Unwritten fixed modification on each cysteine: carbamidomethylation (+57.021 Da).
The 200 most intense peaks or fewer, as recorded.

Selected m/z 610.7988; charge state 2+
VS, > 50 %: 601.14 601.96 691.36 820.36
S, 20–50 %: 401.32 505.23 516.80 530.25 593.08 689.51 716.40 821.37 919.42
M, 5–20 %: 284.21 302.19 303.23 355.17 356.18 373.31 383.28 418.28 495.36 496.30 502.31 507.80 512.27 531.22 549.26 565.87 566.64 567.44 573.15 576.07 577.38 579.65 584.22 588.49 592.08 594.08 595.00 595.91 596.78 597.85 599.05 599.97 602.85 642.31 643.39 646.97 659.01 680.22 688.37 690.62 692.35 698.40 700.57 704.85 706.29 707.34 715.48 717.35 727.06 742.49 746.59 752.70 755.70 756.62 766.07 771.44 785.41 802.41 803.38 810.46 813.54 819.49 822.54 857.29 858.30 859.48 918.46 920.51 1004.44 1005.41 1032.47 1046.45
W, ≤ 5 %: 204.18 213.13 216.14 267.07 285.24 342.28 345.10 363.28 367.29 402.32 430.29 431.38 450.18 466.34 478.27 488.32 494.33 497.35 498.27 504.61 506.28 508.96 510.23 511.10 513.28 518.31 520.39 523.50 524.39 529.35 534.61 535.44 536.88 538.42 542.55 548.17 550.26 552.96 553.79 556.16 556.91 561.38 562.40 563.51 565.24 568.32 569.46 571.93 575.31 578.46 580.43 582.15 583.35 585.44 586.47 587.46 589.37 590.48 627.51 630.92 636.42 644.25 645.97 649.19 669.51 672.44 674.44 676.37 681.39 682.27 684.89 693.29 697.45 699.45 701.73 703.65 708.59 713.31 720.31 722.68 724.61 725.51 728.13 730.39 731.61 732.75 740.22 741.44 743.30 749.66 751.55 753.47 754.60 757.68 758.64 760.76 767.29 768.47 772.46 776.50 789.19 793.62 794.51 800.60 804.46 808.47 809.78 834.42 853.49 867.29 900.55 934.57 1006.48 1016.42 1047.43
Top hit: STLVEWSDQR
Est. probability: 99%
Formula: C52H81N15O19; Explained intensity: 42%; Bond coverage: 9 of 9; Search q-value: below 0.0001; Neutral mass: 1219.583 Da
Identified fragments:
| m/z | ion |
|---|---|
| 284.21 | b3-H2O |
| 302.19 | b3 |
| 303.23 | y2 |
| 373.31 | a4 |
| 383.28 | b4-H2O |
| 401.32 | b4 |
| 402.32 | b4 isotope |
| 418.28 | y3 |
| 505.23 | y4 |
| 506.28 | y4 isotope |
| 512.27 | b5-H2O |
| 513.28 | b5-H2O isotope |
| 516.80 | y8++ |
| 530.25 | b5 |
| 531.22 | b5 isotope |
| 567.44 | y9++ |
| 601.96 | precursor-H2O++ |
| 691.36 | y5 |
| 692.35 | y5 isotope |
| 698.40 | b6-H2O |
| 699.45 | b6-H2O isotope |
| 716.40 | b6 |
| 717.35 | b6 isotope |
| 785.41 | b7-H2O |
| 803.38 | b7 |
| 804.46 | b7 isotope |
| 820.36 | y6 |
| 821.37 | y6 isotope |
| 918.46 | b8 |
| 919.42 | y7 |
| 920.51 | y7 isotope |
| 1046.45 | b9 |
| 1047.43 | b9 isotope |

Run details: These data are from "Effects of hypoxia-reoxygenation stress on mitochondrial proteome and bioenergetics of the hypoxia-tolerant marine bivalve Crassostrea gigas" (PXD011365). In terms of species, the sample is from Magallana gigas. The sample: material: gill mitochondria; extract: phosphoprotein-enriched mitochondrial proteins. The digestion used trypsin. Fragmentation by CID. Low-resolution MS/MS; allow 0.5 m/z on fragment masses.